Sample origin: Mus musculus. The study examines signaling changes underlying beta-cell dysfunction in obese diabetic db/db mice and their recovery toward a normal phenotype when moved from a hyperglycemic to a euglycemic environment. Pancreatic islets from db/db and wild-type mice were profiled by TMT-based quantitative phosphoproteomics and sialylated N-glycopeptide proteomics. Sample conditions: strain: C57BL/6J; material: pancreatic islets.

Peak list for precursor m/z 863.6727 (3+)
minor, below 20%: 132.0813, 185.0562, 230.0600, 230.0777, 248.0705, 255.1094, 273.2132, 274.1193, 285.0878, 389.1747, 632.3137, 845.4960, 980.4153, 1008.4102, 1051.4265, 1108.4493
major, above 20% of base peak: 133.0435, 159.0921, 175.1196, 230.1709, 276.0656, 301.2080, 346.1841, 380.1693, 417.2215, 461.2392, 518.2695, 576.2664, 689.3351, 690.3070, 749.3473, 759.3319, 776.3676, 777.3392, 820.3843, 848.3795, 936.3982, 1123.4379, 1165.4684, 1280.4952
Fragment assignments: 175.1196 [y(1)]; 346.1841 [y(3)]; 417.2215 [y(4)]; 518.2695 [y(5)]; 632.3137 [y(6)]; 689.3351 [y(7)]; 776.3676 [y(8)]; 936.3982 [y(9)]; 1051.4265 [y(10)]; 1108.4493 [y(11)]; 1165.4684 [y(12)]; 1280.4952 [y(13)]; 301.2080 [b(1)]; 461.2392 [b(2)]; 576.2664 [b(3)]; 690.3070 [b(4)]; 777.3392 [b(5)]; 848.3795 [b(6)]; 1008.4102 [b(7)]; 1123.4379 [b(8)]; 380.1693 [y(8)-NH3++]; 759.3319 [b(5)-H2O]; 273.2132 [a(1)]; 749.3473 [a(5)]; 820.3843 [a(6)]; 980.4153 [a(7)]; 230.0600 [internal C(+57.02)S-H2O]; 230.0777 [internal N(+0.98)N]; 248.0705 [internal C(+57.02)S]; 276.0656 [internal C(+57.02)N(+0.98)]; 133.0435 [imm. C(cam)]; 159.0921 [imm. W]; 230.1709 [cleaved tag]
What it could be:
#1 (+229.16)-AC(+57.02)N(+0.98)NSAC(+57.02)DWDGGDC(+57.02)SGNTAGNR - 95%
Modified residues: a TMT 6/10/11-plex tag on the N-terminus, carbamidomethylation on C2, deamidation on N3, carbamidomethylation on C7 and carbamidomethylation on C14
Molecular formula: C95[13C]4H150N33[15N]O42S3
Precursor error: +1.9 ppm
Backbone bonds with an ion: 20 of 21
From protein: N-acetylglucosamine-1-phosphotransferase subunits alpha/beta (Gnptab, Q69ZN6)
Position in protein: 455-476
Observed mass: 2587.996 Da
Order taken from the database: G20-N21